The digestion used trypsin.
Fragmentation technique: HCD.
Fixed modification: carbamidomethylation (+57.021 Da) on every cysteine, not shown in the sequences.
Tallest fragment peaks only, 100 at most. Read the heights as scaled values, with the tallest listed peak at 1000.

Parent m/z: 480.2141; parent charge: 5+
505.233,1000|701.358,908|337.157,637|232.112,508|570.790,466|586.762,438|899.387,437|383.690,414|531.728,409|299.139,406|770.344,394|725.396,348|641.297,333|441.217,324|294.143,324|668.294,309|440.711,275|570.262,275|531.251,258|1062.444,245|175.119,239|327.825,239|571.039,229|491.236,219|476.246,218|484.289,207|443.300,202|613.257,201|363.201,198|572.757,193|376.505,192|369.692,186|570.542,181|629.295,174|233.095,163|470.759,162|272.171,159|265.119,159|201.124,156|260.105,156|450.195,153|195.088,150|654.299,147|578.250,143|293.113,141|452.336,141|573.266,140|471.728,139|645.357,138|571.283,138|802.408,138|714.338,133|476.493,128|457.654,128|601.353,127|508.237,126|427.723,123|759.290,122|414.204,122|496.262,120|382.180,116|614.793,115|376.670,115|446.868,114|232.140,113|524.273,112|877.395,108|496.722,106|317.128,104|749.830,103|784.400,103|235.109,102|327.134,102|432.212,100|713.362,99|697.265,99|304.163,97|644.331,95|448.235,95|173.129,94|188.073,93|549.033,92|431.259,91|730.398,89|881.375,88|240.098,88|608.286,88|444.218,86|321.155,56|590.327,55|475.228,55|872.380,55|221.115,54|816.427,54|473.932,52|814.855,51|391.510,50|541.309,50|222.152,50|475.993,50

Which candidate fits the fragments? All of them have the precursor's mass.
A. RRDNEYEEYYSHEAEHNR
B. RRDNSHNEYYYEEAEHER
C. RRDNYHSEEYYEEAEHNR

Answer: B
Counting the matched b and y ions gives 1 for A, 22 for B and 1 for C.

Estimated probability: 0.99
Fragment assignments:
y1 175.119
y3^2 221.115
b7^3 294.143
y2 304.163
y5^2 321.155
b8^3 337.157
y6-18^2 376.670
b6^2 383.690
b9^3 391.510
b7^2 440.711
y3 441.217
y7^2 450.195
b8-17^2 496.722
b8^2 505.233
b4-18 524.273
y8^2 531.728
y4 570.262
b9-17^2 578.250
b9^2 586.762
y9^2 613.257
y5 641.297
b10^2 668.294
b11^2 749.830
y6 770.344
y7-18 881.375
y7 899.387
y8 1062.444